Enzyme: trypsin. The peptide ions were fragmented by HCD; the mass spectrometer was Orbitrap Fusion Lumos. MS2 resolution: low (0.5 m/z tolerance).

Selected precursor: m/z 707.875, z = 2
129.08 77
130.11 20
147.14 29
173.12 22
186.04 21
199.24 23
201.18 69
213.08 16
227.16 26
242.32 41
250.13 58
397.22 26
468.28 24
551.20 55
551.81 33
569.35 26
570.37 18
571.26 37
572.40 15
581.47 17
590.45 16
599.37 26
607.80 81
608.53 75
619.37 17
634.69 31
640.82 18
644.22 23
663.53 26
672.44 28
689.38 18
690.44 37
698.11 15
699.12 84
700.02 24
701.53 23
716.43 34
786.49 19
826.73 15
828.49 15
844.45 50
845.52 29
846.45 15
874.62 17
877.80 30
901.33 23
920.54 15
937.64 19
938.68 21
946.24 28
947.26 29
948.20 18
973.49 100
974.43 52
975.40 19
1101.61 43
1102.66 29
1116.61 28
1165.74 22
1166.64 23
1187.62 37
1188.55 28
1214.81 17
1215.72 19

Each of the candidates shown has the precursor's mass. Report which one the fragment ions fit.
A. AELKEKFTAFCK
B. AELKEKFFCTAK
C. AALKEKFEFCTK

A, which is AELKEKFTAFCK. Match counts for b and y ions: 20 for A, 16 for B and 3 for C.

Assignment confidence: secure
Explained peaks: {"y1-H2O": 129.08, "y1": 147.14, "a2": 173.12, "b2": 201.18, "y2": 250.13, "y3": 397.22, "y4": 468.28, "y9^2+": 551.20, "y5": 569.35, "b5": 571.26, "b5 isotope": 572.40, "y10^2+": 607.80, "y11^2+": 672.44, "prec-H2O^2+": 699.12, "y6": 716.43, "b7-H2O": 828.49, "y7": 844.45, "y7 isotope": 845.52, "y8": 973.49, "y8 isotope": 974.43, "y9": 1101.61, "y9 isotope": 1102.66, "b10": 1165.74, "y10": 1214.81}